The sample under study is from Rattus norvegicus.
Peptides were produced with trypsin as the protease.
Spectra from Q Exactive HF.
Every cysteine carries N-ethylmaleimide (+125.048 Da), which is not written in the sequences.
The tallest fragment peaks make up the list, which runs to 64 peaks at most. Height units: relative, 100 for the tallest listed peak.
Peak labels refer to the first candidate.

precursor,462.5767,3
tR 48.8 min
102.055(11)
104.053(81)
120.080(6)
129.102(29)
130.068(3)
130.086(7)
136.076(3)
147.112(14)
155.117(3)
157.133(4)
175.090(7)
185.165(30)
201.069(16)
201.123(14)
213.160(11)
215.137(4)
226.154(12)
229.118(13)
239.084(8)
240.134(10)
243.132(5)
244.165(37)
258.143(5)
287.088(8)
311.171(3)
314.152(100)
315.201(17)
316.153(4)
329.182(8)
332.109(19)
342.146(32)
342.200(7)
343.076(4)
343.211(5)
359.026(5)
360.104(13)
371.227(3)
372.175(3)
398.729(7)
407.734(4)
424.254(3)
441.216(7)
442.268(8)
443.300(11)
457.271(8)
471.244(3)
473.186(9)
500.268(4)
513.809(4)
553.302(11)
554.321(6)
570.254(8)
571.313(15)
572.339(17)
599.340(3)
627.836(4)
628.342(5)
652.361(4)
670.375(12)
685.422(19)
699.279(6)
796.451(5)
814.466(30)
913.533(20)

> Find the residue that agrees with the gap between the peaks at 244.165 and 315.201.
The difference is 71.036, which corresponds to alanine (A), residue mass 71.037.

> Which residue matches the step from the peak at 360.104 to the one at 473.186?
The distance between the peaks is 113.082, which fits the residue mass of leucine or isoleucine (L/I), 113.084.

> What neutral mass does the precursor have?
From (m/z − 1.00728) × 3 we get 1384.708 Da.

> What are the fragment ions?
  147.11 y1
  244.17 y2
  315.20 y3
  443.30 y4
  572.34 y5
  685.42 y6
  343.21 y6 2+
  814.47 y7
  407.73 y7 2+
  913.53 y8
  457.27 y8 2+
  513.81 y9 2+
  627.84 y10 2+
  360.10 b2
  473.19 b3
  129.10 y1-H2O
  130.09 y1-NH3
  226.15 y2-H2O
  554.32 y5-H2O
  796.45 y7-H2O
  398.73 y7-H2O 2+
  332.11 a2
  185.17 internal LV-CO
  201.12 internal VE-CO
  213.16 internal LV
  215.14 internal EI-CO
  229.12 internal VE
  240.13 internal EK-H2O
  243.13 internal EI
  258.14 internal EK
  311.17 internal EKA-H2O
  314.15 internal CL-CO
  329.18 internal EKA
  342.15 internal CL
  342.20 internal LVE
  371.23 internal IEK
  372.18 internal EIE
  441.22 internal CLV
  442.27 internal IEKA
  471.24 internal VEIE
  500.27 internal EIEK
  570.25 internal CLVE
  102.06 Imm-E
  104.05 Imm-M
  628.34 y10 2+ M+1

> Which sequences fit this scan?
MCLVEIEKAPK (confidence 99%)

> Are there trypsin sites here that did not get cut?
No cut occurred after K8, so the count is 1.

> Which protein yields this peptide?
NADH-ubiquinone oxidoreductase 75 kDa subunit, mitochondrial (Ndufs1, Q66HF1), residues 77 to 87.

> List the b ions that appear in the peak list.
b2 and b3.